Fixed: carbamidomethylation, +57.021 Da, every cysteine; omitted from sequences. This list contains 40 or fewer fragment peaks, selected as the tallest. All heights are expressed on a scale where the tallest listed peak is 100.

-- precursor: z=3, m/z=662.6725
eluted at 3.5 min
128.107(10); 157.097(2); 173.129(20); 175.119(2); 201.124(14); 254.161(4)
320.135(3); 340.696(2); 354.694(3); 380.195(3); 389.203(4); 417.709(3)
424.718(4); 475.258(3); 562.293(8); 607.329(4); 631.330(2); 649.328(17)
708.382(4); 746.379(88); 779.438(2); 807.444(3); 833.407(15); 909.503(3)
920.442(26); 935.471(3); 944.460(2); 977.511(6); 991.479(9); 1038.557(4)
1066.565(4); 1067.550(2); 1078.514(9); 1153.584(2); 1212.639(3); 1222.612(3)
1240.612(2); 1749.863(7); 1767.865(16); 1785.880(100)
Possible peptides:
1. VTPRPQQTSASSPSSVNSR | confident, 99%
Elemental formula: C80H136N28O31 | Theoretical neutral mass: 1984.9926 Da | Mass error: +1.5 ppm | Explained intensity: 86% | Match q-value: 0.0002 | Neutral mass: 1984.996 Da | Order not fixed by the main ion series: V1-T2, P3-Q7, V16-S18
Peak labels:
1785.880,y17
746.379,y7
920.442,y9
173.129,a2
649.328,y6
1767.865,y17-H2O
833.407,y8
201.124,b2
1078.514,y11
991.479,y10
562.293,y5
977.511,b9-H2O
254.161,internal PR
1066.565,b10
708.382,internal PRPQQT
607.329,internal PRPQQ
807.444,b7
1212.639,a12
1222.612,b12-H2O
475.258,y4
1153.584,b11
175.119,y1
1240.612,b12

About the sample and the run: Digestion protease: trypsin. Data acquired on Orbitrap Fusion Lumos.